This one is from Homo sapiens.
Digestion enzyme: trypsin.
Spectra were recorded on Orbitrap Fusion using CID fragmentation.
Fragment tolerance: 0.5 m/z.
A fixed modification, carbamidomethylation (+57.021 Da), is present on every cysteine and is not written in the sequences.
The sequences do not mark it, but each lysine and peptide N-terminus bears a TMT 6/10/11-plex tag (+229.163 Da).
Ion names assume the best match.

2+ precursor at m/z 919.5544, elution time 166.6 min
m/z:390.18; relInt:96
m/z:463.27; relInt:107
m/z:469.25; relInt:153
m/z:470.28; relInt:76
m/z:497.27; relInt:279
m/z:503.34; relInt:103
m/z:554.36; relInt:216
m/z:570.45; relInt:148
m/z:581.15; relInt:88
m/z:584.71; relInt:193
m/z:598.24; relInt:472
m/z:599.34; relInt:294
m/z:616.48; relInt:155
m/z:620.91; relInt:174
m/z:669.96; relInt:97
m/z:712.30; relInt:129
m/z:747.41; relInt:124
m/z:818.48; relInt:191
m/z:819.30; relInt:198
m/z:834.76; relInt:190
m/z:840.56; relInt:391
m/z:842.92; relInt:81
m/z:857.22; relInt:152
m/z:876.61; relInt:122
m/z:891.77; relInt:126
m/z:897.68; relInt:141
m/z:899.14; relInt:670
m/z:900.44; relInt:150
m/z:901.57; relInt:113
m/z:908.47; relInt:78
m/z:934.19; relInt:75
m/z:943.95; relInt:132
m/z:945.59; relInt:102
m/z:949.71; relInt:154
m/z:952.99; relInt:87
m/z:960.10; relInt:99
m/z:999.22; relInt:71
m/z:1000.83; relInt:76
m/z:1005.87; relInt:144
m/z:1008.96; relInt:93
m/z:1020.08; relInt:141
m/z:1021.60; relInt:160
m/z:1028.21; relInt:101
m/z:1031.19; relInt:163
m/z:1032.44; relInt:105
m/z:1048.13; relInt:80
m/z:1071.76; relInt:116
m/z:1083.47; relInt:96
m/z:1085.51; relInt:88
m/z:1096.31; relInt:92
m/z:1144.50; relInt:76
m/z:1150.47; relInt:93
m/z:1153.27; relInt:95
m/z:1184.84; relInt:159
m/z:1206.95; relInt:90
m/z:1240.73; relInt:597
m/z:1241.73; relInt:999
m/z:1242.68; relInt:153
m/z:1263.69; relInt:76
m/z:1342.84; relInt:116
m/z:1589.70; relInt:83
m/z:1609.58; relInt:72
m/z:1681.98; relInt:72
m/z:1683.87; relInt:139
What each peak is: 463.27 y2 +SK, 818.48 y5 +EIL, 1240.73 y9, 620.91 y9++, 497.27 b3 +GPL, 598.24 b4 +T, 469.25 a3, 570.45 a4
Suggested sequence: GPLTPPLDEILSK - fairly high
Mods: only the fixed ones
Theoretical neutral mass: 1837.0966 Da
Precursor mass error: -1.3 ppm
Share of listed intensity explained: 20%
Backbone bonds with an ion: 4 of 12
Source protein: EMILIN-3 (EMILIN3, Q9NT22)
Residues: 242-254
Species: Homo sapiens
Residues whose order the peaks leave open: G1-L3, P5-D8, E9-L11, S12-K13